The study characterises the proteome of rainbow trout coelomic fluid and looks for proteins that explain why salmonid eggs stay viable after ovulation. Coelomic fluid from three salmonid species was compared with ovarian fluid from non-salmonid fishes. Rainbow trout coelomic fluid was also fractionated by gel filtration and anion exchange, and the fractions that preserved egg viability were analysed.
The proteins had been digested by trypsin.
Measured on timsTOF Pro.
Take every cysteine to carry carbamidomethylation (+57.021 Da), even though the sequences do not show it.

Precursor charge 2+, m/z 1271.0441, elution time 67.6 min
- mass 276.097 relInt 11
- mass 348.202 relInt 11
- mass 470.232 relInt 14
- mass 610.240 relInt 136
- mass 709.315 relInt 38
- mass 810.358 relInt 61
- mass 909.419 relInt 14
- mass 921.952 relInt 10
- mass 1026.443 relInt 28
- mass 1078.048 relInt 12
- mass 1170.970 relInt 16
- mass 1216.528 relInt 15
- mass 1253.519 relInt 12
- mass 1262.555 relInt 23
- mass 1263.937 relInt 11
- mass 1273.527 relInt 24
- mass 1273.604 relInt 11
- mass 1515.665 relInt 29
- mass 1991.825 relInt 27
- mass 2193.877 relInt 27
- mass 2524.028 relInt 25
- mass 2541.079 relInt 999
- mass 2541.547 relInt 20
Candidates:
1. SIFAMSQCTPDSSGYVTVGCM(+15.99)AR - 90%
Calculated monoisotopic mass: 2540.0804 Da; Share of listed intensity explained: 90%; Bond coverage: 9 of 22; Observed mass: 2540.074 Da
Fragment ions:
- mass 276.097 relInt 11 assignment n/a
- mass 348.202 relInt 11 assignment n/a
- mass 470.232 relInt 14 assignment n/a
- mass 610.240 relInt 136 assignment y5
- mass 709.315 relInt 38 assignment y6
- mass 810.358 relInt 61 assignment y7
- mass 909.419 relInt 14 assignment y8
- mass 921.952 relInt 10 assignment n/a
- mass 1026.443 relInt 28 assignment b9
- mass 1078.048 relInt 12 assignment n/a
- mass 1170.970 relInt 16 assignment y21++
- mass 1216.528 relInt 15 assignment y11
- mass 1253.519 relInt 12 assignment n/a
- mass 1262.555 relInt 23 assignment prec-NH3++
- mass 1263.937 relInt 11 assignment n/a
- mass 1273.527 relInt 24 assignment n/a
- mass 1273.604 relInt 11 assignment n/a
- mass 1515.665 relInt 29 assignment y14
- mass 1991.825 relInt 27 assignment y18
- mass 2193.877 relInt 27 assignment y20
- mass 2524.028 relInt 25 assignment n/a
- mass 2541.079 relInt 999 assignment prec
- mass 2541.547 relInt 20 assignment n/a